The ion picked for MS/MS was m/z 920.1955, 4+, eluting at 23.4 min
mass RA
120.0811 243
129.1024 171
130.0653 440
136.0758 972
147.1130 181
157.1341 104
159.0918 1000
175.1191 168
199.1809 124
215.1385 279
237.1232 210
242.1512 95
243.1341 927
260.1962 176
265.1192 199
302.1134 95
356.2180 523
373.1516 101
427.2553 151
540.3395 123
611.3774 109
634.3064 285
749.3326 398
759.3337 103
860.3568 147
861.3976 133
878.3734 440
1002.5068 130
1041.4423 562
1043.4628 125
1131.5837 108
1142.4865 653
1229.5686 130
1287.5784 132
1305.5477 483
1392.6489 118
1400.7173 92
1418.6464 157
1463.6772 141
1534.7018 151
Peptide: LELLAAYEEVIREESAADWALYTYEDGSDDLK (90%)
Modifications: none | Formula: C164H245N37O59 | Calculated monoisotopic mass: 3676.7308 Da | Share of listed intensity explained: 78% | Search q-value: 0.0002
Interpreted peaks:
- y(1), 147.1130
- y(2), 260.1962
- y(6), 634.3064
- y(7), 749.3326
- y(8), 878.3734
- y(9), 1041.4423
- y(10), 1142.4865
- y(11), 1305.5477
- y(12), 1418.6464
- b(2), 243.1341
- b(3), 356.2180
- b(5), 540.3395
- b(6), 611.3774
- b(10), 1131.5837
- y(1)-H2O, 129.1024
- y(8)-H2O, 860.3568
- a(2), 215.1385
- int. YT-CO, 237.1232
- int. YT, 265.1192
- int. DW, 302.1134
- int. ADW, 373.1516
- int. ELLA, 427.2553
- imm. Y, 136.0758
- imm. W, 159.0918

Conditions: Sample conditions: strain: H9c2. Digestion enzyme: trypsin. Precursors were fragmented using HCD.